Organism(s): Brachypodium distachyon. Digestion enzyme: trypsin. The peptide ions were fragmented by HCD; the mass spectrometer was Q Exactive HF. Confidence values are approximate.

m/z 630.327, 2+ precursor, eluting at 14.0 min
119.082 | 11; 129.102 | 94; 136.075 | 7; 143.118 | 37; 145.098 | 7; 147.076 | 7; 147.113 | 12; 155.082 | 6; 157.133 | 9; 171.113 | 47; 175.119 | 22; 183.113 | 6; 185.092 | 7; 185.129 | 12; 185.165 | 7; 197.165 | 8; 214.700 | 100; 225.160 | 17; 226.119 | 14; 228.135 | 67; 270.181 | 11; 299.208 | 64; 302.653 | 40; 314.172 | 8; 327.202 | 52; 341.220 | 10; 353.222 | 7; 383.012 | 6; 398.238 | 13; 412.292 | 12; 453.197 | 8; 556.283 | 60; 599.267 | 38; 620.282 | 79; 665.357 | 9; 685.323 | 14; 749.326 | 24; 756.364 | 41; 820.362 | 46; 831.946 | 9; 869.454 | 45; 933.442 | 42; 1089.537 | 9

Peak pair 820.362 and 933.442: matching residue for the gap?
The step is 113.080; leucine or isoleucine (L/I) has residue mass 113.084 and matches it.

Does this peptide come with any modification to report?
Yes, the peptide carries oxidation on M12.

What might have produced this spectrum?
GIGVIAEPGGSM[+15.9949]R
Certainty: 98%

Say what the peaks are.
143.118 a2, 171.113 b2, 175.119 y1, 228.135 b3, 270.181 internal-IGV, 299.208 a4, 314.172 internal-IAE, 327.202 b4, 341.220 internal-GVIA, 556.283 y6-CH4SO, 620.282 y6, 685.323 y7-CH4SO, 749.326 y7, 756.364 y8-CH4SO, 820.362 y8, 869.454 y9-CH4SO, 933.442 y9, 1089.537 y11

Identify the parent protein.
MGS-like domain-containing protein (LOC100832978, A0A2K2CXY7), residues 598 to 610 (shared; other genes: 1).